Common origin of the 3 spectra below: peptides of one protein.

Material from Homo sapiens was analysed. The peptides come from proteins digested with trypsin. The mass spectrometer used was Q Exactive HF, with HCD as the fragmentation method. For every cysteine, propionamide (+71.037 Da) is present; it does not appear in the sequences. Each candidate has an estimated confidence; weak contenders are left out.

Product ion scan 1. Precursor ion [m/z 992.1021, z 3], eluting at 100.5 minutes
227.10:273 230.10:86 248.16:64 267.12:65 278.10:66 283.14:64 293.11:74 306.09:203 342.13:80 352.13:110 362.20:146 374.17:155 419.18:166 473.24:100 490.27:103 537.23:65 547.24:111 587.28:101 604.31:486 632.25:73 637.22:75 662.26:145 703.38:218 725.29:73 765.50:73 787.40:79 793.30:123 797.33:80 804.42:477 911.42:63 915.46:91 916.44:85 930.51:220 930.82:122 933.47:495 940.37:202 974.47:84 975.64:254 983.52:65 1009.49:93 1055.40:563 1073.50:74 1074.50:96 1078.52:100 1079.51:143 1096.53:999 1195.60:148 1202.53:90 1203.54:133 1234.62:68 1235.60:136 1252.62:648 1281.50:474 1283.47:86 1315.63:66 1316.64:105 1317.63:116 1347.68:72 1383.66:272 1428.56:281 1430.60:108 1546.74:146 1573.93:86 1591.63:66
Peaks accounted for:
- 227.10: int. PE
- 248.16: y(2)
- 278.10: a(2)
- 293.11: int. YE
- 306.09: b(2)
- 342.13: int. DPE
- 352.13: int. YMG
- 362.20: y(3)
- 374.17: int. PEF
- 419.18: b(3)
- 473.24: y(4)-NH3
- 490.27: y(4)
- 547.24: b(4)
- 587.28: y(5)-NH3
- 604.31: y(5)
- 662.26: b(5)
- 703.38: y(6)
- 725.29: int. PEFYMG
- 787.40: y(7)-NH3
- 793.30: b(6)
- 804.42: y(7)
- 915.46: y(8)-H2O
- 916.44: y(8)-NH3
- 933.47: y(8)
- 940.37: b(7)
- 1055.40: b(8)
- 1078.52: y(9)-H2O
- 1079.51: y(9)-NH3
- 1096.53: y(9)
- 1195.60: y(10)
- 1234.62: y(11)-H2O
- 1235.60: y(11)-NH3
- 1252.62: y(11)
- 1281.50: b(10)
- 1383.66: y(12)
- 1428.56: b(11)
- 1546.74: y(13)
- 1591.63: b(12)
Peptide: CMIQDMFDPEFYMGVYETVNQNTK [almost certain, 99%]

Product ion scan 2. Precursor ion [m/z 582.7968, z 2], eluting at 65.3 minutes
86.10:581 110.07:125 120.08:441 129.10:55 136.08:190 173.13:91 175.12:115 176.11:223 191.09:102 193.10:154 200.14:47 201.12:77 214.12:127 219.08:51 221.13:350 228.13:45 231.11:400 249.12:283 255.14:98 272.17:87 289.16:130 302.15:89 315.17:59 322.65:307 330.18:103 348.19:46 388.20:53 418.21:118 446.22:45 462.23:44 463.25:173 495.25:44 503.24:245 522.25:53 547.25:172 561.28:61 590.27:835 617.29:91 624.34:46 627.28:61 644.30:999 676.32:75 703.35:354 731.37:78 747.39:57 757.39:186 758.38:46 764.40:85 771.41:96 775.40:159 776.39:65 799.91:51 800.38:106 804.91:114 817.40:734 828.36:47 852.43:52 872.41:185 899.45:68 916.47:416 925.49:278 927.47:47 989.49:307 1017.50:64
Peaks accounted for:
- 86.10: imm. L/I
- 120.08: imm. F
- 173.13: int. TV-CO
- 175.12: y(1)
- 200.14: int. NL-CO
- 201.12: int. TV
- 214.12: int. VN
- 221.13: a(2)
- 228.13: int. NL
- 231.11: b(2)-H2O
- 249.12: b(2)
- 255.14: y(2)-NH3
- 272.17: y(2)
- 315.17: int. TVN
- 330.18: b(3)-H2O
- 348.19: b(3)
- 446.22: y(3)
- 462.23: b(4)
- 503.24: y(4)
- 590.27: y(5)
- 703.35: y(6)
- 800.38: y(7)-NH3
- 817.40: y(7)
- 899.45: y(8)-NH3
- 916.47: y(8)
Peptide: FTVNLSGCPR [almost certain, 99%]

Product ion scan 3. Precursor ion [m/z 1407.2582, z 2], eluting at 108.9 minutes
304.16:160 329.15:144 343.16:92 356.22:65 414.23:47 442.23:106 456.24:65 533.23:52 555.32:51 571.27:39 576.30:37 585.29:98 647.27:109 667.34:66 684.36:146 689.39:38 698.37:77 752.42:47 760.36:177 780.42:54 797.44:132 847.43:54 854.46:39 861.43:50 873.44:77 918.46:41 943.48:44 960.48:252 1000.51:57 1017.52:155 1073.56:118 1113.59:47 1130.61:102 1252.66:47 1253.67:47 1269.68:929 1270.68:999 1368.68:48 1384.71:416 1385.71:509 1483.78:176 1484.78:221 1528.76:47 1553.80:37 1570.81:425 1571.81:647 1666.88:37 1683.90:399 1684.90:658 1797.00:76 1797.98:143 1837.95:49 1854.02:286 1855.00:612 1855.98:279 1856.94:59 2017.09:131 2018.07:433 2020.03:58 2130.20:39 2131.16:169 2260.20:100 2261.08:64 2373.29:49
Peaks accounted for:
- 304.16: y(2)
- 329.15: b(3)
- 343.16: int. NDI
- 356.22: int. ILE
- 414.23: a(4)
- 442.23: b(4)
- 456.24: int. NDIL
- 533.23: y(4)
- 555.32: b(5)
- 647.27: y(5)
- 667.34: b(6)-NH3
- 684.36: b(6)
- 760.36: y(6)
- 780.42: b(7)-NH3
- 797.44: b(7)
- 873.44: y(7)
- 943.48: b(8)-NH3
- 960.48: y(8)
- 1000.51: b(9)-NH3
- 1017.52: b(9)
- 1073.56: y(9)
- 1113.59: b(10)-NH3
- 1130.61: b(10)
- 1252.66: y(11)-NH3
- 1253.67: y(11)-NH3 M+1
- 1269.68: y(11)
- 1270.68: y(11) M+1
- 1384.71: y(12)
- 1385.71: y(12) M+1
- 1483.78: y(13)
- 1484.78: y(13) M+1
- 1553.80: y(14)-NH3
- 1570.81: y(14)
- 1571.81: y(14) M+1
- 1666.88: y(15)-NH3
- 1683.90: y(15)
- 1684.90: y(15) M+1
- 1854.02: b(17)
- 2017.09: y(18)
Peptide: VNDILELYGILSVDPVLSILNNDER [almost certain, 99%]

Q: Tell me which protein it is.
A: Mini-chromosome maintenance complex-binding protein (MCMBP, Q9BTE3).

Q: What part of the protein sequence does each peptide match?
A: CMIQDMFDPEFYMGVYETVNQNTK (70-93), VNDILELYGILSVDPVLSILNNDER (252-276), FTVNLSGCPR (389-398).

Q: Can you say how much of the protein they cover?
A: 59 of 642 amino acid residues (9%).